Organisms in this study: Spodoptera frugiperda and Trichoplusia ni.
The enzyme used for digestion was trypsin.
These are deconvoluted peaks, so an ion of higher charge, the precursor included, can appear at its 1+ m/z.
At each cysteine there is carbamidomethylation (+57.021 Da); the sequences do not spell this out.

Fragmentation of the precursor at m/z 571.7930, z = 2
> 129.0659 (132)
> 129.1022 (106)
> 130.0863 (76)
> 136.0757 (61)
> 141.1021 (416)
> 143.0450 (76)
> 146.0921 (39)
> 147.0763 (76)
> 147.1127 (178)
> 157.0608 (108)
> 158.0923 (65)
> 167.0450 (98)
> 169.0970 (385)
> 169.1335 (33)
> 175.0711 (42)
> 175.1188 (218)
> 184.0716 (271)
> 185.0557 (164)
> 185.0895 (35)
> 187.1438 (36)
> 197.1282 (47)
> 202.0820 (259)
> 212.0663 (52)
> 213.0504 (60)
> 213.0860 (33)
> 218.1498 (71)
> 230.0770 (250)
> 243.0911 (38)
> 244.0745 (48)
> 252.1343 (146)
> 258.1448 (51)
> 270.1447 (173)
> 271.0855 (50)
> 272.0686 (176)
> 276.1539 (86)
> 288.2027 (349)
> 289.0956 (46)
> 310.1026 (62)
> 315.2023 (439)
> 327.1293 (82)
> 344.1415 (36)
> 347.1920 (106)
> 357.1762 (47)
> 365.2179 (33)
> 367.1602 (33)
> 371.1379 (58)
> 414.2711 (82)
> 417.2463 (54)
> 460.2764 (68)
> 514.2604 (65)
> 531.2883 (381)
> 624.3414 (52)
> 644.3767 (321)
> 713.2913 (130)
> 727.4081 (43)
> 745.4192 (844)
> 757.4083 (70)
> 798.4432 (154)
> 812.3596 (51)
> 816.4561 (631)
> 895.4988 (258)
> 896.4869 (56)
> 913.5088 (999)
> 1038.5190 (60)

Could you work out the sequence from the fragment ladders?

The precursor ion (m/z 571.7930, charge 2+) has a neutral mass of 1141.571 Da.

y series | from C-terminus | start H2O + H+ (19.018):
y1 175.1188: +156.1010 = R
y2 288.2027: +113.0839 = L/I
y3 417.2463: +129.0436 = E
y4 531.2883: +114.0420 = N
y5 644.3767: +113.0884 = L/I
y6 745.4192: +101.0425 = T
y7 816.4561: +71.0369 = A
y8 913.5088: +97.0527 = P
Beyond the last y ion, up to the whole peptide (MH+): 229.07 = a gap consistent with D + N

b series (read from the N-terminus; start 1.007, a proton):
b2 230.0770: +229.0697 = a gap consistent with D + N
b3 327.1293: +97.0523 = P

Combined: <gap 229.0697>PATLNELR. These steps give only the mass of each gap. L = Leu or Ile.

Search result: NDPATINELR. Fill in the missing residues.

ND accounts for the 229.0697 gap (calc. 229.070).
The peptide's calculated mass is 1141.573 Da.

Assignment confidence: high
Fragment ions: {"913.5088": "y_8+", "745.4192": "y_6+", "816.4561": "y_7+", "141.1021": "internal PA-CO", "169.0970": "internal PA", "531.2883": "y_4+", "288.2027": "y_2+", "644.3767": "y_5+", "202.0820": "a_2+", "895.4988": "y_8-H2O+", "230.0770": "b_2+", "175.1188": "y_1+", "270.1447": "internal PAT", "798.4432": "y_7-H2O+", "252.1343": "internal PAT-H2O", "327.1293": "b_3+", "514.2604": "y_4-NH3+", "158.0923": "y_1-NH3+", "310.1026": "b_3-NH3+", "213.0504": "b_2-NH3+", "896.4869": "y_8-NH3+", "417.2463": "y_3+", "212.0663": "b_2-H2O+", "357.1762": "internal INE", "727.4081": "y_6-H2O+", "213.0860": "internal DP"}